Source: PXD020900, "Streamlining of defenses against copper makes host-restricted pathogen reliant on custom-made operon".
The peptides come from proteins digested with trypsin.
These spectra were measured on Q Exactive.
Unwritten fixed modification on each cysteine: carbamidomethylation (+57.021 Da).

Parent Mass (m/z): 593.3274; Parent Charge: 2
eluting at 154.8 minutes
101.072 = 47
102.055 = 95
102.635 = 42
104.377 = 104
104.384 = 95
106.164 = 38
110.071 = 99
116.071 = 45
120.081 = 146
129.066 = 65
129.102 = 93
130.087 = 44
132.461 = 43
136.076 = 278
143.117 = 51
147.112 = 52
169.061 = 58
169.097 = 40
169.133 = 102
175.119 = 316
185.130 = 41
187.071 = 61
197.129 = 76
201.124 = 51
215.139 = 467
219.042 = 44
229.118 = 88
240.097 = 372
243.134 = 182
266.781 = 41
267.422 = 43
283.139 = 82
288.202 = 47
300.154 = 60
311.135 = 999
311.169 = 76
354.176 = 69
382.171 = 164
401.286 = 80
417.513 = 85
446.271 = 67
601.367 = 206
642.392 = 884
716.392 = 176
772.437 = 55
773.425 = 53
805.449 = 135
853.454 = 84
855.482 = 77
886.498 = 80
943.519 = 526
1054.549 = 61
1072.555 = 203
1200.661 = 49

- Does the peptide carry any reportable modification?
  Modifications to report: none.

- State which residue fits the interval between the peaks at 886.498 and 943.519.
  The two peaks differ by 57.021; this matches glycine (G), residue mass 57.021.

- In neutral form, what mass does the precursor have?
  Applying (m/z − 1.00728) × 2 yields 1184.640 Da.

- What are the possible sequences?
  #1 IEGGLDAELLR (very strong, 99%)

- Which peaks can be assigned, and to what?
  102.055 = imm. E, 175.119 = y1, 215.139 = a2, 243.134 = b2, 288.202 = y2, 300.154 = b3, 401.286 = y3, 601.367 = y5, 716.392 = y6, 886.498 = y8, 943.519 = y9, 1054.549 = y10-H2O, 1072.555 = y10

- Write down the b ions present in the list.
  b2 and b3.

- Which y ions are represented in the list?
  y1, y2, y3, y5, y6, y8, y9 and y10.

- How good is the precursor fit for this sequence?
  The calculated m/z is 593.3273, so the error is +0.1 ppm.

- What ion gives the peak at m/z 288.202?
  m/z 288.202 is due to y2, that is, the last 2 residues (LR), charge 1+.